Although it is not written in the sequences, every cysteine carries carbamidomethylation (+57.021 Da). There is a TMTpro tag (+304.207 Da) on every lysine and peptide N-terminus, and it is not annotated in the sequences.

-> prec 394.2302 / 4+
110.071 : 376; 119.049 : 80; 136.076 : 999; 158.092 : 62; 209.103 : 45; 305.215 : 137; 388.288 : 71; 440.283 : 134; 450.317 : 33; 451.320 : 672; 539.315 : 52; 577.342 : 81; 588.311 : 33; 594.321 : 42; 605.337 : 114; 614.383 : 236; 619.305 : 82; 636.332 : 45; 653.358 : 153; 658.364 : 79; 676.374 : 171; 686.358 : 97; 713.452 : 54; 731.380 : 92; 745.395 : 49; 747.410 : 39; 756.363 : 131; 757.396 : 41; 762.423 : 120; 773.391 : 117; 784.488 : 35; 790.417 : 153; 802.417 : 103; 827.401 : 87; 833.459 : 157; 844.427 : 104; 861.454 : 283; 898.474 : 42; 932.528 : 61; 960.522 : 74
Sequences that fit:
1. NAYHAVYK (prob. 0.99)
Mods: only the fixed ones | Elemental formula: C61[13C]14H114N14[15N]4O18 | Mass error: +0.5 ppm | From protein: Nck-associated protein 1 (Nckap1, P55161) | Position in protein: 1114-1121 | Order not fixed by the main ion series: N1-Y3
Fragment assignments:
y_1 451.320
y_2 614.383
y_3 713.452
y_4 784.488
b_3 653.358
b_4 790.417
b_5 861.454
b_6 960.522
b_3-NH3 636.332
b_4-NH3 773.391
b_5-NH3 844.427
a_4 762.423
a_5 833.459
a_6 932.528
int HA 209.103
imm. H 110.071
imm. Y 136.076
tag ion 305.215

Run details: Species sampled: Rattus norvegicus. Recorded for this sample: material: hippocampus; time: young adult (8 weeks old at start); tmt mix: ethanol gavage and water gavage rats; fraction: 11. The peptides come from proteins digested with trypsin. The measurements were made on Q Exactive HF.